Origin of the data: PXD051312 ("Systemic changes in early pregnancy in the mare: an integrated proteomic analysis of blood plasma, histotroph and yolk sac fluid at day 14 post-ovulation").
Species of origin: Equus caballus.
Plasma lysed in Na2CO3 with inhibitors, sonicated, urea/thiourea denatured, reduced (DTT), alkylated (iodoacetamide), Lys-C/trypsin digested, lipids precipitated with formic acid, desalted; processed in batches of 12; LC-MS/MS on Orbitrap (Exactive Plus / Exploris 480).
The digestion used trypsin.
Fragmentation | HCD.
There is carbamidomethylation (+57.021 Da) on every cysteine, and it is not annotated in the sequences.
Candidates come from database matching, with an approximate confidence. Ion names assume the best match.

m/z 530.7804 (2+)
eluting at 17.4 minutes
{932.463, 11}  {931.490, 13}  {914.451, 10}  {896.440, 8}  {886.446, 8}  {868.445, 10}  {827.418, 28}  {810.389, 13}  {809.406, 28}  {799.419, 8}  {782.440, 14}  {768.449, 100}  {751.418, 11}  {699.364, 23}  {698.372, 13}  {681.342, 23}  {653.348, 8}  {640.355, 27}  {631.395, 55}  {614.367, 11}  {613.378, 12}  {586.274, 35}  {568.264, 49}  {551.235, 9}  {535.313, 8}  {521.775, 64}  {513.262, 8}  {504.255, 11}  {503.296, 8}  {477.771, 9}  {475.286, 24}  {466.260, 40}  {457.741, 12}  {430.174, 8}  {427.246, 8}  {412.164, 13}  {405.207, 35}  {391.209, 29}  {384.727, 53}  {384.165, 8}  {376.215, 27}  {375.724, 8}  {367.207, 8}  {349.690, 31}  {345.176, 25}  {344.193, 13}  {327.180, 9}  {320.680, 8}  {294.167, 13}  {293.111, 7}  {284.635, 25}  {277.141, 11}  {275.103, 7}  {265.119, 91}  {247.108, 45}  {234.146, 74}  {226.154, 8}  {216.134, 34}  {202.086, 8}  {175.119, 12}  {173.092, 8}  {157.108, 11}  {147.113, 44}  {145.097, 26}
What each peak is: 147.113 -> y1, 234.146 -> y2, 475.286 -> y4, 631.395 -> y5, 768.449 -> y6, 384.727 -> y6++, 466.260 -> y7++, 293.111 -> b2, 430.174 -> b3, 586.274 -> b4, 699.364 -> b5, 827.418 -> b6, 914.451 -> b7, 216.134 -> y2-H2O, 344.193 -> y3-H2O, 345.176 -> y3-NH3, 613.378 -> y5-H2O, 614.367 -> y5-NH3, 751.418 -> y6-NH3, 375.724 -> y6-H2O++, 376.215 -> y6-NH3++, 457.741 -> y7-NH3++, 275.103 -> b2-H2O, 412.164 -> b3-H2O, 568.264 -> b4-H2O, 284.635 -> b4-H2O++, 681.342 -> b5-H2O, 809.406 -> b6-H2O, 810.389 -> b6-NH3, 405.207 -> b6-H2O++, 896.440 -> b7-H2O, 265.119 -> a2, 799.419 -> a6, 521.775 -> precursor-H2O++, 294.167 -> HR internal, 535.313 -> HRLQ internal
Plausible peptides: {"EYHRLQSK": "confident, 99%"}
Modified residues: none
Calculated mass: 1059.5461 Da
Error: +0.1 ppm
Explained intensity: 73%
Bond coverage: 7 of 7
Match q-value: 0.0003
Protein: Argininosuccinate synthase (ASS1, A0A3Q2HRU5)
Location: 479-486
Species: Equus caballus
Neutral mass: 1059.546 Da